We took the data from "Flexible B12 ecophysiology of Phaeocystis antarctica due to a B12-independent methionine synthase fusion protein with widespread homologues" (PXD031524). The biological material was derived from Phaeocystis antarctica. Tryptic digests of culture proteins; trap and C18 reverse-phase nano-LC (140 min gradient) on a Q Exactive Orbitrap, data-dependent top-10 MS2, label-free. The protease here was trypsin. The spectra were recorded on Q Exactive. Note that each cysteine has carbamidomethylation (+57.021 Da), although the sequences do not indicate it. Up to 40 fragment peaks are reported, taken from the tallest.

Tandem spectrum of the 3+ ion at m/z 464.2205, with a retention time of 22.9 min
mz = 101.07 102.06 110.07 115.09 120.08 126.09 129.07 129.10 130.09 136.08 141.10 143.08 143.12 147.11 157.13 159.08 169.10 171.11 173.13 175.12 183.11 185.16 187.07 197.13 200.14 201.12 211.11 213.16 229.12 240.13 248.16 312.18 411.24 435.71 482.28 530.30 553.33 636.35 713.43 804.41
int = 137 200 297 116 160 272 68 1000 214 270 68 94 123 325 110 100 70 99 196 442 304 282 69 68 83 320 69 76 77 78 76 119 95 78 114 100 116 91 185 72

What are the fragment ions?
175.12 (y1), 312.18 (y2), 411.24 (y3), 482.28 (y4), 553.33 (y5), 229.12 (b2), 636.35 (y6-64), 211.11 (b2-18), 102.06 (a1), 201.12 (a2), 110.07 (immonium H)

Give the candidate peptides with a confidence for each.
1. EVIDSM(ox)M(ox)AAVHR [99%]

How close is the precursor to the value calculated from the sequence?
The error is +1.1 ppm relative to the theoretical m/z of 464.2200.

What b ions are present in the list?
b2.

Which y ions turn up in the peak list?
y1, y2, y3, y4 and y5.